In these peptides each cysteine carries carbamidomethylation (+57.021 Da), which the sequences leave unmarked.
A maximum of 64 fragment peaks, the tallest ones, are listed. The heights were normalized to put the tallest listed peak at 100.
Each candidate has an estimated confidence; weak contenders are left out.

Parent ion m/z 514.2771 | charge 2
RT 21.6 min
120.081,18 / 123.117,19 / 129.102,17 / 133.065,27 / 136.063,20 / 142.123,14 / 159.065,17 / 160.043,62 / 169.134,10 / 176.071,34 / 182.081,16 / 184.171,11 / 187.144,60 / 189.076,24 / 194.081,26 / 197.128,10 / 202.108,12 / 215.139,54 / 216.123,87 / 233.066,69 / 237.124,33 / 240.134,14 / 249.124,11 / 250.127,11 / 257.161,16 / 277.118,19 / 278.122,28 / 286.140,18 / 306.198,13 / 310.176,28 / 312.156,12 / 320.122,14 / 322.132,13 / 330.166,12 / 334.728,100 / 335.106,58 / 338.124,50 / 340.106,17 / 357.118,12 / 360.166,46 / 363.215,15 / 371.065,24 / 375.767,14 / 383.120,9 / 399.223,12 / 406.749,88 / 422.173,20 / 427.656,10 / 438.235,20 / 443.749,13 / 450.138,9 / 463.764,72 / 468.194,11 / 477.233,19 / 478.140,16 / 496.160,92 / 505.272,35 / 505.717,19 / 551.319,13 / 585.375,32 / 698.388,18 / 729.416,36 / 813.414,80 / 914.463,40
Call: LTDFIQKY [almost certain]
Mods: none | Molecular formula: C49H74N10O14 | Theoretical neutral mass: 1026.5386 Da | Precursor mass error: +1.0 ppm | Bond coverage: 7 of 7 | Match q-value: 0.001 | Taxon: Homo sapiens | Measured neutral mass: 1026.540 Da
Explained peaks:
immonium F	120.08
y1	182.08
a2	187.14
b2-H2O	197.13
b2	215.14
y2	310.18
b3-H2O	312.16
b3	330.17
y3	438.24
b4	477.23
parent-H2O++	505.27
y4	551.32
y5	698.39
y6	813.41
y7	914.46

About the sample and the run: The sample is from Homo sapiens. Experimental condition: strain: A375; material: melanoma cells; genotype: wild type; extract: MHC class I immunopeptides (mild acid elution); method: Orbitrap Astral, data dependent acquisition. Protease digestion: not performed. Fragmented using HCD.